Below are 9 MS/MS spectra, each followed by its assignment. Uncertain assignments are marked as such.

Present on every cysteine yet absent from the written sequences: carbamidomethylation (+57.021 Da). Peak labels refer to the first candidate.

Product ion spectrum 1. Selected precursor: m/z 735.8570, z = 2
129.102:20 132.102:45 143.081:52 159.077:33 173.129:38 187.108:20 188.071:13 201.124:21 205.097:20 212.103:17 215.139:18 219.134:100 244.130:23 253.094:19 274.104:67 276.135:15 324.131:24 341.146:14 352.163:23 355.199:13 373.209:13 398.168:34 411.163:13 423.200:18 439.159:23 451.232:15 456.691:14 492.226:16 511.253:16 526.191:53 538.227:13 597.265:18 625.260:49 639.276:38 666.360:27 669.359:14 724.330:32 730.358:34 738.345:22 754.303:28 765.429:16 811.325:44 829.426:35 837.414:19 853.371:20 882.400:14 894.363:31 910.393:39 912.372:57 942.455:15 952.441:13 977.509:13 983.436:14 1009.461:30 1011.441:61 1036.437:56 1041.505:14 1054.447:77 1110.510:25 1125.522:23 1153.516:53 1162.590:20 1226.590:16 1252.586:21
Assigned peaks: 132.102: y1 | 219.134: y2 | 669.359: y6 | 942.455: y9 | 143.081: b2 | 244.130: b3 | 1054.447: b11 | 1153.516: b12 | 1252.586: b13 | 201.124: y2-H2O | 837.414: y8-H2O | 398.168: b5-H2O | 511.253: b6-H2O | 1036.437: b11-H2O | 1125.522: a12 | 274.104: int TGD | 324.131: int DAH | 352.163: int HDV | 411.163: int SDAH | 423.200: int AHDV | 439.159: int DAHD | 451.232: int HDVV
Likeliest peptide: AATGDLSDAHDVVSL (99%)
Modified residues: none; Explained intensity: 42%; Bond coverage: 8 of 14; Protein: L-type lectin-like domain-containing protein (ile-2, Q22170); Precursor neutral mass: 1469.699 Da; Cleavage: one end was not made by the enzyme; Residues whose order the peaks leave open: G4-L6, S7-A9, H10-D11

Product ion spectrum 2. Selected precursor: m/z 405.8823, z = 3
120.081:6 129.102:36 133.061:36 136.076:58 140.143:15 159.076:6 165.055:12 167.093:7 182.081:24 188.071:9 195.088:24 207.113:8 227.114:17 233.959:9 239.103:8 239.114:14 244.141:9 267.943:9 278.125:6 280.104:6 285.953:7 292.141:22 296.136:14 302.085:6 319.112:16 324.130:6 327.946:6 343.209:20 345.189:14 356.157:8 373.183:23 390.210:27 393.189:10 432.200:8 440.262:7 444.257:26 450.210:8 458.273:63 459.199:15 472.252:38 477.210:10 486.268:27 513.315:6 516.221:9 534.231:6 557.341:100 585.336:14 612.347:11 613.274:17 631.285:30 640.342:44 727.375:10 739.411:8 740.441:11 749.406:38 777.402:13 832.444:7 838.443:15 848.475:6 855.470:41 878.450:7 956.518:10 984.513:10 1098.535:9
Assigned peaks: 133.061: y1 | 513.315: b4 | 740.441: b6 | 855.470: b7 | 984.513: b8 | 838.443: b7-NH3 | 956.518: a8
Likeliest peptide: KLRDLNDEVN (90%)
Modified residues: none; Explained intensity: 12%; Bond coverage: 5 of 9; Protein: Protein isy-1 (isy-1, Q20716); Precursor neutral mass: 1214.625 Da; Cleavage: one end was not made by the enzyme; Residues whose order the peaks leave open: K1-D4, L5-N6

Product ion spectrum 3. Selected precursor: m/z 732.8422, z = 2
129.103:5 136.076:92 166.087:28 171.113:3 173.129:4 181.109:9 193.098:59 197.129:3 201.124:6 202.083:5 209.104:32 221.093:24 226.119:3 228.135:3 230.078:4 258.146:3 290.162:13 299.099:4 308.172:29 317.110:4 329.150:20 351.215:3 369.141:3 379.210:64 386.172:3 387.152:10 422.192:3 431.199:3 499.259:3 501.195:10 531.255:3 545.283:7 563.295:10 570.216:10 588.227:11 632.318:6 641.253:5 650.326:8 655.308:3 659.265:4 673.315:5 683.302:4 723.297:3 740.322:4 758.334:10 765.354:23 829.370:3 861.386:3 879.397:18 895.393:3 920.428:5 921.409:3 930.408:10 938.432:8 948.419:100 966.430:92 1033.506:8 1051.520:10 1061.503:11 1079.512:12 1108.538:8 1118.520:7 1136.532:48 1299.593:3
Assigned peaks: 166.087: y1 | 329.150: y2 | 386.172: y3 | 499.259: y4 | 209.104: b2 | 308.172: b3 | 379.210: b4 | 563.295: b6 | 650.326: b7 | 765.354: b8 | 879.397: b9 | 966.430: b10 | 1079.512: b11 | 1136.532: b12 | 1299.593: b13 | 683.302: y6-NH3 | 290.162: b3-H2O | 545.283: b6-H2O | 632.318: b7-H2O | 861.386: b9-H2O | 431.199: b9-H2O 2+ | 948.419: b10-H2O | 1061.503: b11-H2O | 531.255: b11-H2O 2+ | 1118.520: b12-H2O | 181.109: a2 | 351.215: a4 | 938.432: a10 | 1051.520: a11 | 1108.538: a12 | 171.113: int AV | 173.129: int SI-CO | 193.098: int GY-CO | 201.124: int SI | 202.083: int NS | 221.093: int GY | 230.078: int DN | 258.146: int SIG | 299.099: int SDN-H2O | 317.110: int SDN | 387.152: int PSSD | 501.195: int PSSDN | 588.227: int PSSDNS | 136.076: immonium Y
Likeliest peptide: HAVAPSSDNSIGYF (99%)
Modified residues: none; Explained intensity: 90%; Bond coverage: 11 of 13; Protein: ATP synthase F(0) complex subunit B1, mitochondrial (asb-1, Q20053); Precursor neutral mass: 1463.670 Da; Cleavage: one end was not made by the enzyme; Residues whose order the peaks leave open: H1-A2, P5-S6

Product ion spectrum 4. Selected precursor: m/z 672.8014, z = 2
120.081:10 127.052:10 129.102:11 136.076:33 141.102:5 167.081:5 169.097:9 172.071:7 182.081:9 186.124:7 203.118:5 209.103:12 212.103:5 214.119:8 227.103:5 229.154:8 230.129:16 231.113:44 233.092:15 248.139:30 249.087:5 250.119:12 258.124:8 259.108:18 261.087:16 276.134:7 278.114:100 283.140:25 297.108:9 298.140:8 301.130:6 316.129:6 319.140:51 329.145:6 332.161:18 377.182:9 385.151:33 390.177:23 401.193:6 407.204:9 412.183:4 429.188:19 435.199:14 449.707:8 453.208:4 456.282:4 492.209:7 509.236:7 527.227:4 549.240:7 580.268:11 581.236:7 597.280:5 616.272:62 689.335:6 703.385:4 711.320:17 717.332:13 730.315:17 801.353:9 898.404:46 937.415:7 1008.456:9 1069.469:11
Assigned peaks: 182.081: y1 | 319.140: y2 | 390.177: y3 | 616.272: y5 | 730.315: y6 | 801.353: y7 | 898.404: y8 | 449.707: y8 2+ | 1069.469: y10 | 276.134: b2 | 301.130: y2-H2O | 258.124: b2-H2O | 259.108: b2-NH3 | 316.129: b3-NH3 | 429.188: b4-H2O | 527.227: b5-NH3 | 597.280: b6-H2O | 711.320: b7-H2O | 937.415: b9-H2O | 1008.456: b10-H2O | 248.139: a2 | 141.102: int PA-CO | 169.097: int PA | 172.071: int GN | 209.103: int AH | 212.103: int NP | 227.103: int PE | 283.140: int NPA | 298.140: int PEA | 412.183: int ANPE | 435.199: int PEAH | 509.236: int PANPE | 580.268: int PANPEA | 120.081: immonium F | 136.076: immonium Y
Likeliest peptide: QFGNPANPEAHY (99%)
Modified residues: none; Explained intensity: 57%; Bond coverage: 8 of 11; Protein: Bifunctional L-3-cyanoalanine synthase/cysteine synthase (cysl-2, O45679); Precursor neutral mass: 1343.588 Da; Cleavage: one end was not made by the enzyme; Residues whose order the peaks leave open: Q1-F2, G3-N4, P8-E9

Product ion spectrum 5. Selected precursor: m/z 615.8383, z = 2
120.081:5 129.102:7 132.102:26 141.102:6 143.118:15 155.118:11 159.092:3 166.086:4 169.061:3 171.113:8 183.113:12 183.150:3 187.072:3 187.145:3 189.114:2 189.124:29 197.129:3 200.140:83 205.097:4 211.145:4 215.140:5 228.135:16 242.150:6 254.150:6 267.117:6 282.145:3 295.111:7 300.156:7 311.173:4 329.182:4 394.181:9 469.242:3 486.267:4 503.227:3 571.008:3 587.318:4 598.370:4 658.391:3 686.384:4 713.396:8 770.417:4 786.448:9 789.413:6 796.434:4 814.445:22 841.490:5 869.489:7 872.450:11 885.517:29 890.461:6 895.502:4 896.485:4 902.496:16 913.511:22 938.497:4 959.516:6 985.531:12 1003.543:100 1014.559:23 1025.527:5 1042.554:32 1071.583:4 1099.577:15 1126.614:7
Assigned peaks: 132.102: y1 | 189.124: y2 | 789.413: y7 | 902.496: y8 | 1003.543: y9 | 228.135: b2 | 329.182: b3 | 598.370: b5 | 713.396: b6 | 814.445: b7 | 913.511: b8 | 1042.554: b9 | 1099.577: b10 | 171.113: y2-H2O | 300.156: y3-H2O | 985.531: y9-H2O | 311.173: b3-H2O | 796.434: b7-H2O | 895.502: b8-H2O | 896.485: b8-NH3 | 1025.527: b9-NH3 | 200.140: a2 | 786.448: a7 | 885.517: a8 | 1014.559: a9 | 1071.583: a10 | 169.061: int EG-H2O | 187.072: int EG | 187.145: int IT-CO | 197.129: int IT-H2O | 215.140: int IT | 486.267: int TLRD
Likeliest peptide: NITLRDTVEGL (99%)
Modified residues: none; Explained intensity: 74%; Bond coverage: 9 of 10; Protein: Lamin-1 (lmn-1, Q21443); Precursor neutral mass: 1229.662 Da; Cleavage: one end was not made by the enzyme; Residues whose order the peaks leave open: N1-I2

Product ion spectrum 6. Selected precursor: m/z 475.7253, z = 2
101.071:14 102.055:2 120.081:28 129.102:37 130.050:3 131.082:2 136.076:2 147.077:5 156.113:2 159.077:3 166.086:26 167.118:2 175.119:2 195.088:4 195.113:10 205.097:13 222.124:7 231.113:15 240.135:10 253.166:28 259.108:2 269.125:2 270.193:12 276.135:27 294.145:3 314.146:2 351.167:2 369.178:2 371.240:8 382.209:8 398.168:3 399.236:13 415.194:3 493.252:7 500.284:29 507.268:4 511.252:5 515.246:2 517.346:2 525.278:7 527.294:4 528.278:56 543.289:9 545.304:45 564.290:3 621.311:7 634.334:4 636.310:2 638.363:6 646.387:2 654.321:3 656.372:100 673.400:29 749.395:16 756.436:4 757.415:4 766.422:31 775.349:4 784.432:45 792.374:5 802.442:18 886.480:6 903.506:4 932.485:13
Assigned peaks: 166.086: y1 | 493.252: y4 | 564.290: y5 | 621.311: y6 | 792.374: y8 | 159.077: b2 | 775.349: y8-NH3 | 131.082: a2 | 120.081: immonium F
Likeliest peptide: ASGNGANGRF (85%)
Modified residues: none; Explained intensity: 11%; Bond coverage: 5 of 9; Protein: Histone H1.4 (hil-4, O17536); Precursor neutral mass: 949.436 Da; Cleavage: one end was not made by the enzyme; Residues whose order the peaks leave open: A1-S2, G3-N4, N7-R9

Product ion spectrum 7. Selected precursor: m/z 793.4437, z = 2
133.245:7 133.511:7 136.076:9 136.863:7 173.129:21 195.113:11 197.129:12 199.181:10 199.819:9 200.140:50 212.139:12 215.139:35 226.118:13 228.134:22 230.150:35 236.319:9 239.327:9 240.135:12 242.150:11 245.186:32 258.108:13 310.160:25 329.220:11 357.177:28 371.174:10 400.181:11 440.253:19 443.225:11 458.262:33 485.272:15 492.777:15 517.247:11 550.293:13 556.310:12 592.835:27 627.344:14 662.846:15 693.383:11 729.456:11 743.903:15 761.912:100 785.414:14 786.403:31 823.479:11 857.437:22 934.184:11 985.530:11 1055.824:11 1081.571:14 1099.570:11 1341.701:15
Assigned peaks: 245.186: y2 | 729.456: y6 | 693.383: y12 2+ | 743.903: y13 2+ | 329.220: b3 | 458.262: b4 | 786.403: b7 | 857.437: b8 | 985.530: b9 | 1099.570: b10 | 550.293: b10 2+ | 1341.701: b12 | 556.310: y10-NH3 2+ | 440.253: b4-H2O | 1081.571: b10-H2O | 662.846: b12-NH3 2+ | 173.129: a2 | 357.177: int NIE | 400.181: int QAEA | 443.225: int EAKN | 485.272: int KNIE
Likeliest peptide: VTKEQAEAKNIELL (99%)
Modified residues: none; Explained intensity: 40%; Bond coverage: 9 of 13; Protein: D-3-phosphoglycerate dehydrogenase (phdh-1, O17626); Precursor neutral mass: 1584.873 Da; Cleavage: one end was not made by the enzyme; Residues whose order the peaks leave open: Q5-E7, I11-E12

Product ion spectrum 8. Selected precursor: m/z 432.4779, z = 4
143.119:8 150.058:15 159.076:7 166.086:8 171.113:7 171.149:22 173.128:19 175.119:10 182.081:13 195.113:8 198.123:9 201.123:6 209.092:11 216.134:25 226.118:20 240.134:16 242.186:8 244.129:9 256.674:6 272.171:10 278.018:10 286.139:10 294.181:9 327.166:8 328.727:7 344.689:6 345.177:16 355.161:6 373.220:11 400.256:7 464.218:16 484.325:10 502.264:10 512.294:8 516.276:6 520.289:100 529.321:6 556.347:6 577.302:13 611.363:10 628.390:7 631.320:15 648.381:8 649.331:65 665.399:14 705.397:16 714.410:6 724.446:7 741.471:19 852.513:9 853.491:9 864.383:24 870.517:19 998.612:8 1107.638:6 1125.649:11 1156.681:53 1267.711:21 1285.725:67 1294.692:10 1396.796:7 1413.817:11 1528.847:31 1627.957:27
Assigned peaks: 166.086: y1 | 294.181: y2 | 516.276: b8 2+ | 852.513: b7-CH4SO
Likeliest peptide: RRVQM(ox)TKDSVSEKF (35%)
Precursor neutral mass: 1725.882 Da

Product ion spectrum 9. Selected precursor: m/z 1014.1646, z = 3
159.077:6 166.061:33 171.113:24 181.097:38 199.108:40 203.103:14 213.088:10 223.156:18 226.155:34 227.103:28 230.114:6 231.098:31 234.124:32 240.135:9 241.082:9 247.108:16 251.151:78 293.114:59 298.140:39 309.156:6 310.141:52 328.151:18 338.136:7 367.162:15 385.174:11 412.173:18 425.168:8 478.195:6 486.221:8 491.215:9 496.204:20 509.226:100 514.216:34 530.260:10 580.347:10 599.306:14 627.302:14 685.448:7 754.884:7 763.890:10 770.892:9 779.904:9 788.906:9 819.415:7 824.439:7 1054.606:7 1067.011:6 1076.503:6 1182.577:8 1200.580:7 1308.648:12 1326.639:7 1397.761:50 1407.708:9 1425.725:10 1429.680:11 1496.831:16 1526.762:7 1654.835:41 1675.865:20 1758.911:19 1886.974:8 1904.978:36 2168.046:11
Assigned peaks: 412.173: y3 | 509.226: y4 | 251.151: b2 | 788.906: b15 2+ | 1675.865: b16 | 1904.978: b18 | 293.114: y2-H2O | 491.215: y4-H2O | 779.904: b15-H2O 2+ | 1758.911: b17-H2O | 1886.974: b18-H2O | 223.156: a2 | 298.140: int PEA | 310.141: int EPT-H2O | 328.151: int EPT | 385.174: int PTEG | 514.216: int PEASE | 580.347: int PKPKE | 627.302: int PEASEI
Likeliest peptide: IHPKPKEPTEGSSSTVTQPEASEIPTEY isolated at M+1 (90%)
Modified residues: none; Explained intensity: 45%; Bond coverage: 6 of 27; Protein: General transcription factor IIF subunit 2 (gtf-2f2, Q8MYM8); Precursor neutral mass: 3039.472 Da (M+1 peak); Residues whose order the peaks leave open: I1-H2, P3-T15, T17-Q18, P19-I24, T26-Y28

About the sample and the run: The material is from Caenorhabditis elegans. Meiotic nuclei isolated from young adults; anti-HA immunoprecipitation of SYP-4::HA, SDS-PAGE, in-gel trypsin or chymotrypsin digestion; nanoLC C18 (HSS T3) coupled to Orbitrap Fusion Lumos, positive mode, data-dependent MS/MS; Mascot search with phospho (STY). Digest: chymotrypsin.